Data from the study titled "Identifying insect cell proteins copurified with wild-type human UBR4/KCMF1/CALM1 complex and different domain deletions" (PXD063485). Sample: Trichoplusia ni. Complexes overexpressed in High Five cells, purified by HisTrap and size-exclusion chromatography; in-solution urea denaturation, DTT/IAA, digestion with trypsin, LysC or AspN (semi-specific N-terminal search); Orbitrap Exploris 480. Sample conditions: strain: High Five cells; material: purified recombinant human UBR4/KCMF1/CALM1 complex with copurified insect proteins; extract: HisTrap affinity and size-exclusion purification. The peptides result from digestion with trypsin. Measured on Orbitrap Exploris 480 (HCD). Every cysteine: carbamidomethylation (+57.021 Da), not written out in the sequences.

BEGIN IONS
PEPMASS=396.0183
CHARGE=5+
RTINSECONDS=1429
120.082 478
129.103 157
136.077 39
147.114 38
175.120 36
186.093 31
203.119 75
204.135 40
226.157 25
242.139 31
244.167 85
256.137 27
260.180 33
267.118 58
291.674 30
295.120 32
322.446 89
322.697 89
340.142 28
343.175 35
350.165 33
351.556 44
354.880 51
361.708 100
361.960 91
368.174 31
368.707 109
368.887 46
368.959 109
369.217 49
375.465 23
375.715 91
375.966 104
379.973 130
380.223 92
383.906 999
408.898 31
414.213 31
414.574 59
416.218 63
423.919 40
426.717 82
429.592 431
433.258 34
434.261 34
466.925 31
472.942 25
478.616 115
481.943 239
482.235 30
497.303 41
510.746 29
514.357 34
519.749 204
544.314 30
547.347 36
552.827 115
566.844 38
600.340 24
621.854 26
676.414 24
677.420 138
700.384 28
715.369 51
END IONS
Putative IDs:
#1 GERAPVVRPQDNLKPDGK, probability 90%
Mods: none
Molecular formula: C84H142N28O27
Precursor error: -2.4 ppm
Matched intensity: 8%
Bond coverage: 8 of 17
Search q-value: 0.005
Source protein: Titin isoform X1 (LOC113495447, A0A7E5VNR1)
Protein's organism: Trichoplusia ni
Stretches of unproven order: G1-R3, V6-R8, P9-L13, P15-D16
Assigned peaks: 129.103 = y1-H2O; 147.114 = y1; 204.135 = y2; 256.137 = b5^2; 343.175 = b3; 414.213 = b4; 416.218 = y4; 433.258 = b8^2; 544.314 = y5